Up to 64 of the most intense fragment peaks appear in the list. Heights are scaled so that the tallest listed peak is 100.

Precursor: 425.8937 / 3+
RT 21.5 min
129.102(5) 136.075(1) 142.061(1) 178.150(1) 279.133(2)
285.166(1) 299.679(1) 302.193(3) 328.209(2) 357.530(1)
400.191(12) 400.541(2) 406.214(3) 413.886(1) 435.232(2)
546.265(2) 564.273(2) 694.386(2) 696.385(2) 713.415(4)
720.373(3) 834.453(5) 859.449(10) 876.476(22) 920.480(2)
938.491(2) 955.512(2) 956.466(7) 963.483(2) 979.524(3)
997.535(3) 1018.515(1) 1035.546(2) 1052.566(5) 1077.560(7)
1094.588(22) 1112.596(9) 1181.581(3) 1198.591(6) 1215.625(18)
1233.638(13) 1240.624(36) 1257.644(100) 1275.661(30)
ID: RQDRRERPY (very strong)
Modifications: none | Theoretical neutral mass: 1274.6592 Da | Error: +0.0 ppm | Intensity explained: 34% | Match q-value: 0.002 | Measured neutral mass: 1274.659 Da
Assignments: 136.08 is immonium Y, 279.13 is y2, 285.17 is b2, 400.19 is b3, 435.23 is y3, 546.27 is y4-H2O, 564.27 is y4, 694.39 is b5-H2O, 720.37 is y5, 859.45 is y6-NH3, 876.48 is y6, 979.52 is b7-H2O, 997.54 is b7, 1077.56 is b8-NH3, 1094.59 is b8, 1275.66 is precursor

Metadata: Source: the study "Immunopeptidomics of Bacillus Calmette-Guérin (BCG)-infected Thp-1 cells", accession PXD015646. Recorded for this sample: organism: Homo sapiens infected with Mycobacterium bovis BCG; strain: THP-1; material: macrophage-like cells (PMA-differentiated); treatment: infection with BCG-GFP; extract: HLA class I-bound peptides (W6/32 immunoprecipitation); fraction: pooled even HPLC fractions. No enzymatic digestion preceded the measurement of these peptides. Recorded on Orbitrap Fusion Lumos.